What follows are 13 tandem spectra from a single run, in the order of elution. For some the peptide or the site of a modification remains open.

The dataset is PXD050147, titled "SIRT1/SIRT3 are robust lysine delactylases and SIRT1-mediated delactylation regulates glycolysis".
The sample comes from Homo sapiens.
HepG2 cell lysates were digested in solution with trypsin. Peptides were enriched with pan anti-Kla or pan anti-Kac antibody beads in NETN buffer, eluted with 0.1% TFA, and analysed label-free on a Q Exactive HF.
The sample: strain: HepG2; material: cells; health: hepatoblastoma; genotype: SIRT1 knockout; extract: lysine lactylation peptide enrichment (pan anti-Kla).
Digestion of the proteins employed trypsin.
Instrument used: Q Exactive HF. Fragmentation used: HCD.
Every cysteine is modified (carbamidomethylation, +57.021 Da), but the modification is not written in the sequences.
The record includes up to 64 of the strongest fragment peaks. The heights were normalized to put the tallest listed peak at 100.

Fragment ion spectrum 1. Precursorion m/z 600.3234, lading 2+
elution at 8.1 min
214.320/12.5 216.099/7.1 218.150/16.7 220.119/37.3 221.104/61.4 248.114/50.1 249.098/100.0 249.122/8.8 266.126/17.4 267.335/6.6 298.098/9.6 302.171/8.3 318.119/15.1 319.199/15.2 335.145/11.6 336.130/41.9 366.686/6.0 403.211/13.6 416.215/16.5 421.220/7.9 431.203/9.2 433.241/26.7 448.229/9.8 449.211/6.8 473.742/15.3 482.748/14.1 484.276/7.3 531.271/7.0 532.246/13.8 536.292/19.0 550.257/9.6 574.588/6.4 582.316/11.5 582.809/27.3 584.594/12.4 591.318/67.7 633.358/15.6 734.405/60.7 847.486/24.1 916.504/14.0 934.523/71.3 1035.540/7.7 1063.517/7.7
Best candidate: QHSITK[Lactyl]NTAK - moderate
Peak identities:
m/z 216.10: int NT
m/z 218.15: y2
m/z 248.11: b2-H2O
m/z 249.10: b2-NH3
m/z 266.13: b2
m/z 302.17: y3-NH3
m/z 319.20: y3
m/z 335.15: b3-H2O
m/z 336.13: b3-NH3
m/z 416.22: y4-NH3
m/z 433.24: y4
m/z 448.23: b4-H2O
m/z 449.21: b4-NH3
m/z 482.75: b8-H2O^2+
m/z 536.29: y9^2+
m/z 550.26: b5-NH3
m/z 591.32: parent-H2O^2+
m/z 633.36: y5
m/z 734.41: y6
m/z 847.49: y7
m/z 916.50: y8-H2O
m/z 934.52: y8

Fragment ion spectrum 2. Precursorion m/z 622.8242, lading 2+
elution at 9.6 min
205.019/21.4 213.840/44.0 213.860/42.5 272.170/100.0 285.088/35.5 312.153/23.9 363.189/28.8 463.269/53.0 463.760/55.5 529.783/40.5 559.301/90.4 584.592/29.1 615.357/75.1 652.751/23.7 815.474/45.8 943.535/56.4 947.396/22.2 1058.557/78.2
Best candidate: WDQK[Lactyl]SQKPR - high
Peak identities:
m/z 272.17: y2
m/z 463.27: y7-H2O^2+
m/z 463.76: y7-NH3^2+
m/z 529.78: y8^2+
m/z 615.36: y5
m/z 815.47: y6
m/z 943.54: y7
m/z 1058.56: y8

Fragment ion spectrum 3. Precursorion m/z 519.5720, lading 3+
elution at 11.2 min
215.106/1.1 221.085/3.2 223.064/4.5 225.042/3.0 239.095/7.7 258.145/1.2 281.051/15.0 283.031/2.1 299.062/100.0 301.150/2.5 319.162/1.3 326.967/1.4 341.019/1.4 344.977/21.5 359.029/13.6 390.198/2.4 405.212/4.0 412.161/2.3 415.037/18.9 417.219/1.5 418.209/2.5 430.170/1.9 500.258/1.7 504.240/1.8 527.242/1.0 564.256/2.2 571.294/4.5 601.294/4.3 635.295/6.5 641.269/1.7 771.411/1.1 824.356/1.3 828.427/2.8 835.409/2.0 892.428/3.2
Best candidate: EYHPDK[Lactyl]NPNAGDK - low
Peak identities:
m/z 301.15: y6^2+
m/z 319.16: y3
m/z 390.20: y4
m/z 412.16: b3-H2O
m/z 430.17: b3
m/z 504.24: y5
m/z 527.24: b8^2+
m/z 601.29: y6
m/z 824.36: b6-H2O

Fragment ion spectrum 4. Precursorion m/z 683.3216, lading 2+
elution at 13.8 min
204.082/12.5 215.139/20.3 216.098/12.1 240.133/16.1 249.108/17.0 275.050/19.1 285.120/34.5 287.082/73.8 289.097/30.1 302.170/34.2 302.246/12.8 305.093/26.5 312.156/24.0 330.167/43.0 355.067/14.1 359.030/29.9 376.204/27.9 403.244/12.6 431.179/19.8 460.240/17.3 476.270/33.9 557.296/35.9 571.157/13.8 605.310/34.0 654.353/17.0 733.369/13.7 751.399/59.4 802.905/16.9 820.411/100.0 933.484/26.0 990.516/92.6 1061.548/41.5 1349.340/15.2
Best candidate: GSCAGLSQEK[Lactyl]EK - moderate; GSCAGLSQEKEK[Lactyl] - very low
Peak identities, taking the likeliest candidate:
m/z 216.10: int SQ
m/z 287.08: b3-H2O
m/z 289.10: int CAG
m/z 302.17: int EK[Lactyl]-CO
m/z 305.09: b3
m/z 312.16: int EK[Lactyl]-H2O
m/z 330.17: int EK[Lactyl]
m/z 476.27: y3
m/z 605.31: y4
m/z 733.37: y5
m/z 820.41: y6
m/z 933.48: y7
m/z 990.52: y8
m/z 1061.55: y9

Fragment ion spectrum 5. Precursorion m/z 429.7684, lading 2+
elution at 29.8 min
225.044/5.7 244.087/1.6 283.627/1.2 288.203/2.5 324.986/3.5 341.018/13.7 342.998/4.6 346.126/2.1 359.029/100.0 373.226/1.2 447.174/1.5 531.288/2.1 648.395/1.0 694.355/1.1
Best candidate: LPTSLK[Lactyl]K - very low; LPTSLKK[Lactyl] - very low
Peak identities, taking the likeliest candidate:
m/z 373.23: y6^2+
m/z 648.40: y5

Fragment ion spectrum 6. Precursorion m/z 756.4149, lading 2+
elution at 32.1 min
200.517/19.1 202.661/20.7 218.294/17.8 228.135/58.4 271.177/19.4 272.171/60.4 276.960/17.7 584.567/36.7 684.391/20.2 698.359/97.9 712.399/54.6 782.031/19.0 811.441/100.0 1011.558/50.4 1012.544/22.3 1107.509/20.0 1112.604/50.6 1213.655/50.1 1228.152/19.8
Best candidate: GLGATTK[Lactyl]ITTSHPR - high
Peak identities:
m/z 228.14: b3
m/z 272.17: y2
m/z 698.36: y6
m/z 811.44: y7
m/z 1011.56: y8
m/z 1112.60: y9
m/z 1213.66: y10

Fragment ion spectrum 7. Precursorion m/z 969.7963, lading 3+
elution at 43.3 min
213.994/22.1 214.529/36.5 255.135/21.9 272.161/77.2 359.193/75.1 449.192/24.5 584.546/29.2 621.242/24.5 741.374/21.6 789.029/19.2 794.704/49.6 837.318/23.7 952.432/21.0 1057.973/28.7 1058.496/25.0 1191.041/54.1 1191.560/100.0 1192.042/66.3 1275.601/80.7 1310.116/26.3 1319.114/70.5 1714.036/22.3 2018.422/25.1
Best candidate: AK[Lactyl]SPAPGLASGDRPPSVSSVHSEGDCNR - low
Peak identities:
m/z 255.14: b2-NH3
m/z 272.16: b2
m/z 359.19: b3
m/z 449.19: y3
m/z 621.24: y5
m/z 837.32: y7
m/z 1191.04: y23^2+
m/z 1310.12: b26^2+

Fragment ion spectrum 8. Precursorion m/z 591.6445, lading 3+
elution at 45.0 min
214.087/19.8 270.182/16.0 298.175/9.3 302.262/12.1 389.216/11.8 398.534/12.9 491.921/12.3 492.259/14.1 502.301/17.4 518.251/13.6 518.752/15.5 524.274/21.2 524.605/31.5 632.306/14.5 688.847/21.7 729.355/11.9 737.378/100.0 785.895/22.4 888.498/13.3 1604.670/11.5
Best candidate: K[Lactyl]PPLLDRPGEGSYNR at M+2 - low
Peak identities:
m/z 270.18: a2
m/z 298.18: b2
m/z 491.92: y13^3+
m/z 492.26: y13^3+ isotope
m/z 518.25: y9^2+
m/z 518.75: y9^2+ isotope
m/z 632.31: y11^2+
m/z 688.85: y12^2+
m/z 737.38: y13^2+
m/z 785.90: y14^2+

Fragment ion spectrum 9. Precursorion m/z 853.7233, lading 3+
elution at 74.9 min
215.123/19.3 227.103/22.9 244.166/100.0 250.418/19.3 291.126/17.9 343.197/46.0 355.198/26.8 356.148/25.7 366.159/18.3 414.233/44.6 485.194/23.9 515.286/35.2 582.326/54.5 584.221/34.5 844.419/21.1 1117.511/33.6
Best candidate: K[Lactyl]AAAPAPEEEMDECEQALAAEPK at M+2 - low
Peak identities:
m/z 227.10: int PE
m/z 244.17: y2
m/z 343.20: b3
m/z 355.20: y3-H2O
m/z 356.15: int PEE
m/z 414.23: b4
m/z 515.29: y5
m/z 582.33: b6

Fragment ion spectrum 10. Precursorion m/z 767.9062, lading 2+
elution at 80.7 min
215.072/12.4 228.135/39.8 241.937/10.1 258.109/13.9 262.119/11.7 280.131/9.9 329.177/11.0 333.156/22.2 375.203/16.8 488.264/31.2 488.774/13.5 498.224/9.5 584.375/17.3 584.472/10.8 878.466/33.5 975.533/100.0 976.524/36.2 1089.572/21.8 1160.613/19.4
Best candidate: LNFANPPFK[Lactyl]STAR - very low
Peak identities:
m/z 228.14: b2
m/z 262.12: int NF
m/z 333.16: int NFA
m/z 375.20: b3
m/z 488.26: y8^2+
m/z 878.47: y7
m/z 975.53: y8
m/z 1089.57: y9
m/z 1160.61: y10

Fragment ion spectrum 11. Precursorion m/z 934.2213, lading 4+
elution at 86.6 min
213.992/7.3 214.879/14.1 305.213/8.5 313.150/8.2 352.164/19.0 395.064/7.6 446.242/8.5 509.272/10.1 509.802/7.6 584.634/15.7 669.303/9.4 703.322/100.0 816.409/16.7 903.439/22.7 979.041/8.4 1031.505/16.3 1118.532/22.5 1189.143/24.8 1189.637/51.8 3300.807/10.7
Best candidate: SPQPVCSPAGSEGTPK[Lactyl]GSRPPLILQSQSLPCSSPR at M+2 - low
Peak identities:
m/z 313.15: b3
m/z 352.16: y6^2+
m/z 446.24: y4
m/z 509.27: b5
m/z 669.30: b6
m/z 703.32: y6
m/z 816.41: y7
m/z 903.44: y8
m/z 1031.51: y9
m/z 1118.53: y10
m/z 1189.14: y21^2+
m/z 1189.64: y21^2+ isotope

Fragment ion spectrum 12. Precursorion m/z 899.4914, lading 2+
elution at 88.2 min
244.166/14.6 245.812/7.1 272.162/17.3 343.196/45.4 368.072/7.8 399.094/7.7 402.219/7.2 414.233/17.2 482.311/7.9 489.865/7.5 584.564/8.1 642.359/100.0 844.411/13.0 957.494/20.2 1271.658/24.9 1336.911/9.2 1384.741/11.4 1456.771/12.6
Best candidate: K[Lactyl]AAALSGGLLSDPELQR - low
Peak identities:
m/z 244.17: a2
m/z 272.16: b2
m/z 343.20: b3
m/z 414.23: b4
m/z 642.36: y5
m/z 844.41: y7
m/z 957.49: y8
m/z 1271.66: y12
m/z 1384.74: y13

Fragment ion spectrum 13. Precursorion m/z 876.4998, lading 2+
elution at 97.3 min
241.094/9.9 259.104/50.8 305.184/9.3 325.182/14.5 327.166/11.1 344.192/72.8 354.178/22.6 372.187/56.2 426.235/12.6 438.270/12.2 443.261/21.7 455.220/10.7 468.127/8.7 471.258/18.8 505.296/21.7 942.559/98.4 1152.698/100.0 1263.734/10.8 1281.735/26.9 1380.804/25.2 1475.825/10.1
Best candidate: SGGGIVEPIPLNIK[Lactyl]TGK - low
Peak identities:
m/z 241.09: b4-H2O
m/z 259.10: b4
m/z 305.18: y3
m/z 344.19: a5
m/z 354.18: b5-H2O
m/z 372.19: b5
m/z 438.27: int IPLN
m/z 443.26: a6
m/z 471.26: b6
m/z 505.30: y4
m/z 942.56: y8
m/z 1152.70: y10
m/z 1263.73: y11-H2O
m/z 1281.74: y11
m/z 1380.80: y12